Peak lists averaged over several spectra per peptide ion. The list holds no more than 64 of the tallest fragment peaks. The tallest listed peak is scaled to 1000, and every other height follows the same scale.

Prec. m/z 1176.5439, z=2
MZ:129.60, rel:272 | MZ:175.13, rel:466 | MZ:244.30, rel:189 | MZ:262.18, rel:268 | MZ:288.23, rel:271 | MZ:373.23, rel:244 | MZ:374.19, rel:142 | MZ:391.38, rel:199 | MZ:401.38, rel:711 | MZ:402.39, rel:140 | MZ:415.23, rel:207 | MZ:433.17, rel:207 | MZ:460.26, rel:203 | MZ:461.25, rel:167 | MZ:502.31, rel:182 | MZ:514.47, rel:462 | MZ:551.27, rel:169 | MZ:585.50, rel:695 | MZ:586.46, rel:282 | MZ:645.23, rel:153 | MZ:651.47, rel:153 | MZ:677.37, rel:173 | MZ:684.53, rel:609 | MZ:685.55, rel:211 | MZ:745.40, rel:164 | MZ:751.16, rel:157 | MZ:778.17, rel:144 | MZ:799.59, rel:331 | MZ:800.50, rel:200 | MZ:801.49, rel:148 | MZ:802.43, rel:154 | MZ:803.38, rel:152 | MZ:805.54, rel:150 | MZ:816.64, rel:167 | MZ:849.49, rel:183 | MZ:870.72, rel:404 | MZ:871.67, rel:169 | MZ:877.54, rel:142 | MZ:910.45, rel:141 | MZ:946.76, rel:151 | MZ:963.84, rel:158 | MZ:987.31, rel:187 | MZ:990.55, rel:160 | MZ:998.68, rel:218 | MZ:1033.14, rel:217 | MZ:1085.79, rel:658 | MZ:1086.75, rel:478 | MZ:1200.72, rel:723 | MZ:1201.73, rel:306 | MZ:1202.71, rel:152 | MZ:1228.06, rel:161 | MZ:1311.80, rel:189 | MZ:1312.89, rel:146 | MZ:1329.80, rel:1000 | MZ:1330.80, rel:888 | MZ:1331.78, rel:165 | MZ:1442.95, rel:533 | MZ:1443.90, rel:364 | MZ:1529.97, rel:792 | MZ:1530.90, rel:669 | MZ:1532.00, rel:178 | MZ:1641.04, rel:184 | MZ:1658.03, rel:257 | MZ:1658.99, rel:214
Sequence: C[+57.0215]TEC[+57.0215]GSQSIEDSQADVAILLR
Confidence: high
Formula: C94H158N28O38S2 | Intensity explained: 72% | Bonds covered: 17 of 20 | Stretches of unproven order: C1-T2, E3-C4, G5-S6
Assigned peaks: 175.13 (y1), 244.30 (b2-H2O), 262.18 (b2), 288.23 (y2), 373.23 (b3-H2O), 401.38 (y3), 402.39 (y3 13C), 514.47 (y4), 551.27 (b4), 585.50 (y5), 586.46 (y5 13C), 677.37 (b6-H2O), 684.53 (y6), 685.55 (y6 13C), 799.59 (y7), 800.50 (y7 13C), 870.72 (y8), 871.67 (y8 13C), 910.45 (b8), 998.68 (y9), 1085.79 (y10), 1086.75 (y10 13C), 1200.72 (y11), 1201.73 (y11 13C), 1311.80 (y12-H2O), 1312.89 (y12-H2O 13C), 1329.80 (y12), 1330.80 (y12 13C), 1442.95 (y13), 1443.90 (y13 13C), 1529.97 (y14), 1530.90 (y14 13C), 1658.03 (y15), 1658.99 (y15 13C)

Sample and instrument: Derived from Zea mays. Ions fragmented via HCD. Fragment m/z values are accurate only to about 0.5.